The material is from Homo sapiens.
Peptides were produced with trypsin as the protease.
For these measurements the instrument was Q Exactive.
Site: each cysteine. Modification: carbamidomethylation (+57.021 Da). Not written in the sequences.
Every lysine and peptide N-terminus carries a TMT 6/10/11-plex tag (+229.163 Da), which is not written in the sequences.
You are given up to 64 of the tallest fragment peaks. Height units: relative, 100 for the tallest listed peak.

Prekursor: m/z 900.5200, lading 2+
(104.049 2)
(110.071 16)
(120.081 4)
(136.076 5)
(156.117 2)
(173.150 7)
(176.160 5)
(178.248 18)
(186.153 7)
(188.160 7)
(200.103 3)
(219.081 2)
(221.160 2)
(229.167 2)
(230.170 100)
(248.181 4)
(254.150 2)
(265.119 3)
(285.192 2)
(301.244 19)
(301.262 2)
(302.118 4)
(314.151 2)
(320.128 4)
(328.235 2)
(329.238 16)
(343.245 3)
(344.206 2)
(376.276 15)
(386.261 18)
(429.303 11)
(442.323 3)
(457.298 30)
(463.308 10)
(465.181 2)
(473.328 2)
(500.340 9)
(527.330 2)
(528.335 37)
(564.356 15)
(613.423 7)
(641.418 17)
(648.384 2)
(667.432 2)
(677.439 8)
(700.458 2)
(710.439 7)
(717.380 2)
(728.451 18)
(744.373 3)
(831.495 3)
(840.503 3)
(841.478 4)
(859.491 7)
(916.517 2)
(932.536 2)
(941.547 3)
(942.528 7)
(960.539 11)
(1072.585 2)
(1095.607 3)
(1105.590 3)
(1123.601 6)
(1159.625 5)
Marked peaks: whole tag = 230.170; b4 = 528.335; b3 = 457.298; a1 = 301.244; b2 = 386.261; b6 = 728.451; b5 = 641.418; b1 = 329.238; y3 = 564.356; y1 = 376.276; a3 = 429.303; b8 = 960.539; y2 = 463.308; a4 = 500.340; y4 = 677.439; b7 = 859.491; b6-18 = 710.439; a5 = 613.423; b8-18 = 942.528; b9 = 1123.601; immonium Y = 136.076; y8 = 1159.625; b7-18 = 841.478; internal-SMT-18 = 302.118; internal-SMT = 320.128; y5 = 840.503; y6 = 941.547; internal-GAA = 200.103; a9 = 1095.607; internal-TY = 265.119; a7 = 831.495; b9-18 = 1105.590; a6 = 700.458; internal-SM = 219.081; y7 = 1072.585
Candidate peptides: {"VGAAISMTYITSK": "99%"}
PTMs: only the fixed ones; Precursor error: -0.8 ppm; Share of listed intensity explained: 79%; Bond coverage: 12 of 12; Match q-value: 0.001; Source protein: Signal recognition particle receptor subunit alpha (SRPRA, P08240); Neutral mass: 1799.025 Da